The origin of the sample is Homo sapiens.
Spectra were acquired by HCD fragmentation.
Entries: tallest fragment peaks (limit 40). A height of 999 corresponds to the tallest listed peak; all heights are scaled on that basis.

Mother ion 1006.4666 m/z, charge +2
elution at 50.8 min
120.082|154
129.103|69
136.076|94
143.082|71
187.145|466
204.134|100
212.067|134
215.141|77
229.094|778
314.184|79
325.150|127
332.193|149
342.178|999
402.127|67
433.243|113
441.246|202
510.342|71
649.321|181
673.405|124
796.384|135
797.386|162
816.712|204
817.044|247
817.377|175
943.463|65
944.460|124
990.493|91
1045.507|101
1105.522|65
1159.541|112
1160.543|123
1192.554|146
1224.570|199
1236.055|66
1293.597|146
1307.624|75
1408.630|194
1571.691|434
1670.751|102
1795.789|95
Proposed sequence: NNLVYDTSDSDDYHLLK
Probability: 99%
Mods: none | Calculated mass: 2010.9171 Da | Mass error: +0.8 ppm | Bonds covered: 10 of 16 | Precursor neutral mass: 2010.919 Da | Order not shown by the fragments: S10-D12, H14-K17
Labelled peaks:
b3: 342.18
b2: 229.09
y13: 1571.69
b4: 441.25
y12: 1408.63
y11: 1293.60
y10: 1192.55
b2-NH3: 212.07
b3-NH3: 325.15
y5: 673.41
y14: 1670.75
imm(Y): 136.08
y8: 990.49
a3: 314.18
y4: 510.34
y1-H2O: 129.10
y9: 1105.52